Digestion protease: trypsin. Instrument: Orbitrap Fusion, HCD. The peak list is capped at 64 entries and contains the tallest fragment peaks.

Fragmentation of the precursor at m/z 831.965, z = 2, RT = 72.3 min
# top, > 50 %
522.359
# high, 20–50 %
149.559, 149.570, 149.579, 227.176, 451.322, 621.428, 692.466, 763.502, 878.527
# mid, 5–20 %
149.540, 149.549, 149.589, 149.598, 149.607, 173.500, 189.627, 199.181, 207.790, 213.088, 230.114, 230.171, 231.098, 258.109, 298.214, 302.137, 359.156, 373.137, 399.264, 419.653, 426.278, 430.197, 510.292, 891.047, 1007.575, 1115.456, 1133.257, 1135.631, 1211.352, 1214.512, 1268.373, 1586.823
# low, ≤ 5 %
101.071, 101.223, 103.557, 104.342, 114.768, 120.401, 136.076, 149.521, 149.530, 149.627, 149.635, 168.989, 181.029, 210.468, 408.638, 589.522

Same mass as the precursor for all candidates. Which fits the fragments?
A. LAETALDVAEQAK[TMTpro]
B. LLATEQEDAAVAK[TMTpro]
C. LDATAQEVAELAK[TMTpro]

Option: B; peptide: LLATEQEDAAVAK[TMTpro].

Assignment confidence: 99%
Peaks accounted for: {"101.071": "Q immonium", "199.181": "a2", "213.088": "internal TE-H2O", "227.176": "b2", "230.114": "internal EQ-CO", "231.098": "internal TE", "258.109": "internal EQ", "298.214": "b3", "302.137": "internal ATE", "359.156": "internal TEQ", "373.137": "internal QED", "399.264": "b4", "430.197": "internal ATEQ", "451.322": "y1", "510.292": "b5-H2O", "522.359": "y2", "621.428": "y3", "692.466": "y4", "763.502": "y5", "878.527": "y6", "1007.575": "y7", "1135.631": "y8"}